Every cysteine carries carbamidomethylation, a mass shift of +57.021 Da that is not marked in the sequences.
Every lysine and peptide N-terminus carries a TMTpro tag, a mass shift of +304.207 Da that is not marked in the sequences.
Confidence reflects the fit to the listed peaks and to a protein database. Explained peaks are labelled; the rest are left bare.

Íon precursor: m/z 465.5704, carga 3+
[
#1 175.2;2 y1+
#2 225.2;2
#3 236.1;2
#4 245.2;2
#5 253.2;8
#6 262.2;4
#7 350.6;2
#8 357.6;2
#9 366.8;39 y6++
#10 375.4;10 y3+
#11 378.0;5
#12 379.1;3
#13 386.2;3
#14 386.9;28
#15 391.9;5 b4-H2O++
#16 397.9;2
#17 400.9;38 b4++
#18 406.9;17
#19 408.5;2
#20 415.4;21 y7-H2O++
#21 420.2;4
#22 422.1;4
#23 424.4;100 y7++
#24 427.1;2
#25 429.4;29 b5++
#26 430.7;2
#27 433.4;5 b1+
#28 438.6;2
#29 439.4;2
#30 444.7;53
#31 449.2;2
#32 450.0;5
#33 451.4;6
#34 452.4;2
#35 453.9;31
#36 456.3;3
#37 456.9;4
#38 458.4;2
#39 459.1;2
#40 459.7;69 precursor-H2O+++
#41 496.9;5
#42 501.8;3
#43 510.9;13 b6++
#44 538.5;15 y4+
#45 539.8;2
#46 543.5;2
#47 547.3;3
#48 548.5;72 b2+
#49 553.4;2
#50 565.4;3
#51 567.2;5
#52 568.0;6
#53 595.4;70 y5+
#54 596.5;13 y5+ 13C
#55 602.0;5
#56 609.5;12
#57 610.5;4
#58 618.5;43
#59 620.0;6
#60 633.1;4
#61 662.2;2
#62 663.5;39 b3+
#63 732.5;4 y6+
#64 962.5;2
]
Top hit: QDDHGYISR (0.99)
Mods: only the fixed ones | Formula: C53[13C]7H92N16[15N]2O20 | Calculated mass: 1393.6911 Da | Share of listed intensity explained: 64% | Cleavages seen: 7 of 8 | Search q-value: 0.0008 | Protein match: Alpha-crystallin A chain (Cryaa, P24622) | Protein positions: 127-135 | Organism: Mus musculus | Neutral mass: 1393.689 Da

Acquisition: Source species: Mus musculus. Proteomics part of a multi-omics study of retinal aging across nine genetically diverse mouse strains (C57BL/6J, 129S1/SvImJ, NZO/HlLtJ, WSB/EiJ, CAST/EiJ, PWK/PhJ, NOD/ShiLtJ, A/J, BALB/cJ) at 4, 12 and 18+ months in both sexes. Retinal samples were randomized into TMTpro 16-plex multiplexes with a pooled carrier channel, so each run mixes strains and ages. Conditions of this sample: material: retina; mixed conditions: nine mouse strains at 4, 12 and 18 months, both sexes, plus pooled carrier channel. The proteins underwent trypsin digestion. Fragmentation was carried out by CID, with Orbitrap Eclipse as the instrument. Fragment m/z values are accurate only to about 0.5.